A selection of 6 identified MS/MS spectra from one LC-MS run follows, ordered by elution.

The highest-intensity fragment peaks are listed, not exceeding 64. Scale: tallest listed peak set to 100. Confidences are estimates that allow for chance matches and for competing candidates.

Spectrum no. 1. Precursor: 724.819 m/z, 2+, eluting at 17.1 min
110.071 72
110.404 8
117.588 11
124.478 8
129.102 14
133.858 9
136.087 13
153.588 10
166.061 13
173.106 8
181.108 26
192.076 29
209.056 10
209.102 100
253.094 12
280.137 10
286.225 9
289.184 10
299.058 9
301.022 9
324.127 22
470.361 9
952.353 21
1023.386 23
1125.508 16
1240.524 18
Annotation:
| m/z | ion |
|---|---|
| 110.071 | Imm-H |
| 129.102 | y1-H2O |
| 181.108 | a2 |
| 209.102 | b2 |
| 280.137 | internal AAH |
| 289.184 | y3 |
| 324.127 | b3 |
| 952.353 | b8 |
| 1023.386 | b9 |
| 1125.508 | y10 |
| 1240.524 | y11 |
First choice: AHDC[Carbamidomethyl]YFSAAHAAK (probable, 90%)

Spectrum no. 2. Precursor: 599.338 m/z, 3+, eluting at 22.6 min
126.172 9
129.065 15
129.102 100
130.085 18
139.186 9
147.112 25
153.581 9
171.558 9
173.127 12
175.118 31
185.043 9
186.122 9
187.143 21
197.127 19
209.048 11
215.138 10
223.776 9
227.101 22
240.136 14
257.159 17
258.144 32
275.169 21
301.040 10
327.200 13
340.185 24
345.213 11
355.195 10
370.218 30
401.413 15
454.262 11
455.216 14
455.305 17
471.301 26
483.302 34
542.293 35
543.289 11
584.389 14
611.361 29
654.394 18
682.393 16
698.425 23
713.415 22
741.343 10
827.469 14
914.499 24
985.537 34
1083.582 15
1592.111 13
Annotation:
| m/z | ion |
|---|---|
| 129.102 | y1-H2O |
| 130.085 | y1-NH3 |
| 147.112 | y1 |
| 257.159 | y2-H2O |
| 258.144 | y2-NH3 |
| 275.169 | y2 |
| 327.200 | internal AAAI |
| 340.185 | internal PEL |
| 370.218 | b4 |
| 455.305 | a5 |
| 483.302 | b5 |
| 542.293 | b11²⁺ |
| 611.361 | b6 |
| 682.393 | b7 |
| 713.415 | y6 |
| 1083.582 | b11 |
First choice: RAAAIQATGKDPELVQK (probable, 90%)

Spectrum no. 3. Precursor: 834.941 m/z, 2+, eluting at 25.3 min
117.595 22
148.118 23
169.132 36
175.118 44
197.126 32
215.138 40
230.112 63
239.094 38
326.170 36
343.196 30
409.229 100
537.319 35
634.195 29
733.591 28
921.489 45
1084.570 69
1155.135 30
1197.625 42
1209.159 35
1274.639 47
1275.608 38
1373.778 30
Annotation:
| m/z | ion |
|---|---|
| 175.118 | y1 |
| 215.138 | a2 |
| 230.112 | internal TQ |
| 326.170 | b3-H2O |
| 343.196 | internal ITQ |
| 409.229 | y3 |
| 537.319 | y4 |
| 921.489 | y7 |
| 1084.570 | y8 |
| 1197.625 | y9 |
First choice: EITQLYQQQKPHR (probable, 90%)

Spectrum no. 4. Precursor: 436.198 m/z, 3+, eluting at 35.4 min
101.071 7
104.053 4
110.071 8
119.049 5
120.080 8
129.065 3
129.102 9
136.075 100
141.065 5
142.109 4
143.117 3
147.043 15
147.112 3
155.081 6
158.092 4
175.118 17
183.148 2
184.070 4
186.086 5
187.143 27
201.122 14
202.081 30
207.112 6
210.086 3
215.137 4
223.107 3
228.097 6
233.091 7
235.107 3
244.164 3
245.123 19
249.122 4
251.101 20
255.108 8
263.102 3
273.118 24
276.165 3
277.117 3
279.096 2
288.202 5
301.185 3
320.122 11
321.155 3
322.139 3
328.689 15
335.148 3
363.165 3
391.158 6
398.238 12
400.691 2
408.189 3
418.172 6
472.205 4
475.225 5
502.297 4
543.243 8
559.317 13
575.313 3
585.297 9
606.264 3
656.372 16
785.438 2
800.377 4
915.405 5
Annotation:
| m/z | ion |
|---|---|
| 110.071 | Imm-H |
| 136.075 | Imm-Y |
| 158.092 | y1-NH3 |
| 175.118 | y1 |
| 251.101 | a2 |
| 279.096 | b2 |
| 335.148 | y2 |
| 400.691 | y7²⁺ |
| 472.205 | y3 |
| 543.243 | y4 |
| 800.377 | y7 |
| 915.405 | y8 |
First choice: YDIDGSIAHC[Carbamidomethyl]R (secure, 99%)

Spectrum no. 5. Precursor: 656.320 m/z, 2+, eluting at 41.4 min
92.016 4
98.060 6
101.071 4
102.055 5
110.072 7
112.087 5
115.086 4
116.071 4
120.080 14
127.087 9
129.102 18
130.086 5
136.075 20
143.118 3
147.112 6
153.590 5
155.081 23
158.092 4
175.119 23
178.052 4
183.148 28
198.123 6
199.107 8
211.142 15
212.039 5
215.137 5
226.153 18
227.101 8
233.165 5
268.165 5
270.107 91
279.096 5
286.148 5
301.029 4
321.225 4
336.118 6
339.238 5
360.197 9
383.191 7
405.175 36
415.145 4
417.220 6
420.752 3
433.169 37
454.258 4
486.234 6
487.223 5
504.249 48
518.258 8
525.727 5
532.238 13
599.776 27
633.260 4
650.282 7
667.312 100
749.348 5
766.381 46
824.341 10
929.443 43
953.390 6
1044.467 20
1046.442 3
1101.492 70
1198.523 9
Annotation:
| m/z | ion |
|---|---|
| 101.071 | Imm-Q |
| 112.087 | Imm-R-NH3 |
| 127.087 | internal PG-CO |
| 136.075 | Imm-Y |
| 155.081 | internal PG |
| 158.092 | y1-NH3 |
| 175.119 | y1 |
| 183.148 | a2 |
| 211.142 | b2 |
| 268.165 | b3 |
| 270.107 | internal PGD |
| 279.096 | internal DY |
| 286.148 | y2-NH3 |
| 336.118 | internal GDY |
| 383.191 | b4 |
| 417.220 | y3 |
| 433.169 | internal PGDY |
| 486.234 | y4-H2O |
| 487.223 | y4-NH3 |
| 504.249 | y4 |
| 532.238 | internal PGDYV |
| 599.776 | y10²⁺ |
| 650.282 | y5-NH3 |
| 667.312 | y5 |
| 749.348 | y6-NH3 |
| 766.381 | y6 |
| 929.443 | y7 |
| 1044.467 | y8 |
| 1101.492 | y9 |
First choice: LPGDYVYSNQR (secure, 99%)

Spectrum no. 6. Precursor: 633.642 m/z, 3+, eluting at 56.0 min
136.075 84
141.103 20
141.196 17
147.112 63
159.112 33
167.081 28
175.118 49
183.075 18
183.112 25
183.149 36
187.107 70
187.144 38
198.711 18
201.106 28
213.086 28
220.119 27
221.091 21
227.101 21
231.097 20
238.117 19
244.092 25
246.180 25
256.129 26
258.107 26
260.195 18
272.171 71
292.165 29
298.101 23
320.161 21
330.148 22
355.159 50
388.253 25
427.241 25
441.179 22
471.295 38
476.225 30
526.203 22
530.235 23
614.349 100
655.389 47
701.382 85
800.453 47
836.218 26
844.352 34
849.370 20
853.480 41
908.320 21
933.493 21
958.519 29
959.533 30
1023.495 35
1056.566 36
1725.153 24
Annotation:
| m/z | ion |
|---|---|
| 147.112 | y1 |
| 183.075 | b2-NH3 |
| 238.117 | internal APS-H2O |
| 256.129 | internal APS |
| 260.195 | y2 |
| 298.101 | b3-NH3 |
| 330.148 | internal PMT |
| 355.159 | internal PEQ |
| 388.253 | y3 |
| 427.241 | y8-H2O²⁺ |
| 526.203 | b5-NH3 |
| 614.349 | y5 |
| 701.382 | y6 |
| 800.453 | y7 |
| 844.352 | b8 |
| 853.480 | y8-H2O |
| 958.519 | y9 |
First choice: AQDPMTEAPSAVSPEQLK (probable, 90%)

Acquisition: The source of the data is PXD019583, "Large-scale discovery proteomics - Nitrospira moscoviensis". Organism(s): Nitrospira moscoviensis. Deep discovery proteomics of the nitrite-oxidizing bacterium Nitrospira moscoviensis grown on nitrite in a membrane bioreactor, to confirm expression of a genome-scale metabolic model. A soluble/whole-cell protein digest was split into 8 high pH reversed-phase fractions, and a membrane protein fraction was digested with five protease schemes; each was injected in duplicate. Recorded for this sample: run type: fraction series; strain: M-1; genome: NZ_CP011801.1; material: cells; medium: NOB mineral salts medium with nitrite; setting: membrane bioreactor, steady state; extract: soluble protein fraction, high pH reversed-phase fractionated; fraction: high pH fraction 3. The proteins had been digested by trypsin. The data come from Q Exactive.